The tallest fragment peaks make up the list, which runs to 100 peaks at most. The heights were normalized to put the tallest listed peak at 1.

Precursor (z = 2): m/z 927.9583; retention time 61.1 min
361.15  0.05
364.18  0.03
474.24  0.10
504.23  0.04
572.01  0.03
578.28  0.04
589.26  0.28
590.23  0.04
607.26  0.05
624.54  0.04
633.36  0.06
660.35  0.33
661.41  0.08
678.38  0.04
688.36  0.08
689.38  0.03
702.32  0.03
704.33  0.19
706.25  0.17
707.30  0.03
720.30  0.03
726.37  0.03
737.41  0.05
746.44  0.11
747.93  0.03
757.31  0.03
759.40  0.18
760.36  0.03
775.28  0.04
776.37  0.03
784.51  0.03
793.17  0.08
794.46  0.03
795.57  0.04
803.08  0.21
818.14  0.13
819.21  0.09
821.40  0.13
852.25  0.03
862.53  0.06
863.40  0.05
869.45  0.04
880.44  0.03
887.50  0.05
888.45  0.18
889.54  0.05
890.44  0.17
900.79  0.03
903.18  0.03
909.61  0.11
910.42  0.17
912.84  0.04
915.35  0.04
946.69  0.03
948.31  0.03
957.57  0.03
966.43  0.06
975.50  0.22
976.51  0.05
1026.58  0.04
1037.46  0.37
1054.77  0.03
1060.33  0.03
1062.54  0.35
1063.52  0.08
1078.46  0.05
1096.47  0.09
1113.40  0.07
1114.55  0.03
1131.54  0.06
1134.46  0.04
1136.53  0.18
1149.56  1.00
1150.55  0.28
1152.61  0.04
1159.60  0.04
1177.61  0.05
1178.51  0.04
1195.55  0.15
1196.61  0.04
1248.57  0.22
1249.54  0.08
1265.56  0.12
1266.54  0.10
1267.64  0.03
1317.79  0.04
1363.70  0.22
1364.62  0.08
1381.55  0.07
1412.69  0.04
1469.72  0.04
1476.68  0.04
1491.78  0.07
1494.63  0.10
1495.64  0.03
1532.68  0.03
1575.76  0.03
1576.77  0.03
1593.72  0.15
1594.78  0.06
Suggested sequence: SYIQDVSSSEVADLVSR [confident, 99%]
Modified residues: none
Elemental formula: C78H127N21O31
Calculated monoisotopic mass: 1853.9007 Da
Precursor mass error: +0.7 ppm
Intensity explained: 60%
Cleavages seen: 13 of 16
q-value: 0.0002
Measured neutral mass: 1853.902 Da
Ions assigned: 361.15 y3, 364.18 b3, 474.24 y4 or b4-H2O, 589.26 y5 or b5-H2O, 607.26 b5, 660.35 y6, 661.41 y6 13C, 678.38 a6, 688.36 b6-H2O, 706.25 b6, 707.30 b6 13C, 746.44 y14++, 759.40 y7, 760.36 y7 13C, 775.28 b7-H2O, 803.08 y15++, 880.44 b8, 888.45 y8, 889.54 y8 13C, 975.50 y9, 976.51 y9 13C, 1062.54 y10, 1063.52 y10 13C, 1078.46 b10-H2O, 1096.47 b10, 1131.54 y11-H2O, 1149.56 y11, 1150.55 y11 13C, 1195.55 b11, 1196.61 b11 13C, 1248.57 y12, 1363.70 y13, 1364.62 y13 13C, 1381.55 b13, 1476.68 b14-H2O, 1491.78 y14, 1494.63 b14, 1495.64 b14 13C, 1575.76 b15-H2O, 1593.72 b15, 1594.78 b15 13C

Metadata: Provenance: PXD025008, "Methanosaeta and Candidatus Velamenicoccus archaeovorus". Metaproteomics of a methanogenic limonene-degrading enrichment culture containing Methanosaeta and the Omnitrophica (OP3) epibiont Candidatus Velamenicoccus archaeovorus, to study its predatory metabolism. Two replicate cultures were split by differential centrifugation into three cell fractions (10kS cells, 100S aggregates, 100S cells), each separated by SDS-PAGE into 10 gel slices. Recorded for this sample: run type: fraction series; organism: Methanosaeta and Candidatus Velamenicoccus archaeovorus (enrichment culture); material: cells; medium: methanogenic medium with limonene as carbon source; extract: 10 000 S pellet (10kS cells); fraction: gel slice 02. Protease for the digest: trypsin. MS2 spectra: CID, acquired on LTQ Orbitrap Velos. Fragment masses are of low resolution, good to about 0.5 m/z.